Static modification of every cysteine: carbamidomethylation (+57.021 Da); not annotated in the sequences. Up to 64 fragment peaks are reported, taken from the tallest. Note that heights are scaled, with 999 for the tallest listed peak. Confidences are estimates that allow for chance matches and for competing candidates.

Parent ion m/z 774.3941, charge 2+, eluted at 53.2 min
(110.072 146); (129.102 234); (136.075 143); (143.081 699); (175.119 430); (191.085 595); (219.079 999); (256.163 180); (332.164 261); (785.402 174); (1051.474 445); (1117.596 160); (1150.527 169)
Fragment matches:
b(2)+	143.081
y(1)+	175.119
b(3)+	256.163
y(9)+	1051.474
y(10)+	1150.527
Sequences that fit:
* AALAAVTESTGWQSR (90%)
Mods: none
Molecular formula: C66H106N20O23
Monoisotopic mass: 1546.7740 Da
Precursor error: -0.2 ppm
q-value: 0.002

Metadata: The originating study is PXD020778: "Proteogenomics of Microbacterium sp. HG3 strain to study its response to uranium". In terms of species, the sample is from Microbacterium sp. Sample details: strain: HG3. The digest was prepared with trypsin. Instrument of acquisition: Q Exactive HF.